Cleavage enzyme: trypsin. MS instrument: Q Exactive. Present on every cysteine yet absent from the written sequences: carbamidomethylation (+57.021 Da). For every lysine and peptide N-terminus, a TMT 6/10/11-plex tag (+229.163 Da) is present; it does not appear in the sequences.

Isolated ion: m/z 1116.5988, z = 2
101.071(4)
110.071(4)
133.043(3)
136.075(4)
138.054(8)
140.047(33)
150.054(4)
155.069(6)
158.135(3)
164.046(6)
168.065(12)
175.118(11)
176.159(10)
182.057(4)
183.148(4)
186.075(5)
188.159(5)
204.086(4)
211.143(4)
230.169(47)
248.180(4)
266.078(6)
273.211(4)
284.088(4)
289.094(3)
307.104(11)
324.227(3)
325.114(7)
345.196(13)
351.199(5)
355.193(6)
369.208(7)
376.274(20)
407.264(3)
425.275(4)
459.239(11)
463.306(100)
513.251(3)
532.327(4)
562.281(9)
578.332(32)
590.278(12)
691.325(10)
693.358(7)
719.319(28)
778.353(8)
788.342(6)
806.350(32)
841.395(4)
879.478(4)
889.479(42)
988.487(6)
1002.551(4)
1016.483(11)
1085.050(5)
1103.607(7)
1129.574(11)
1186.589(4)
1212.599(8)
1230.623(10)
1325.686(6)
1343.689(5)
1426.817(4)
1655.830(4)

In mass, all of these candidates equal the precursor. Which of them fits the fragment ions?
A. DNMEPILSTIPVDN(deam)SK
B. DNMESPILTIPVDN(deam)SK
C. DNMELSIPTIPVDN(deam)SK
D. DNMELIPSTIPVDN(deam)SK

Choice B, DNMESPILTIPVDN(deam)SK. Totals of matched b and y ions: 14 for A, 17 for B, 14 for C and 14 for D.

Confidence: very high
Peak annotations: 463.31 is y2; 230.17 is cleaved tag; 889.48 is y6; 806.35 is b5; 578.33 is y3; 719.32 is b4; 376.27 is y1; 345.20 is b1; 590.28 is b3; 1129.57 is b8; 459.24 is b2; 1016.48 is b7; 691.33 is a4; 1230.62 is b9; 562.28 is a3; 778.35 is a5; 1212.60 is b9-H2O; 693.36 is y4; 1103.61 is y8; 1325.69 is b10-H2O; 788.34 is b5-H2O; 988.49 is a7; 1343.69 is b10; 183.15 is int(PI-CO); 1002.55 is y7; 425.28 is int(PILT); 1426.82 is y11; 211.14 is int(PI); 324.23 is int(PIL)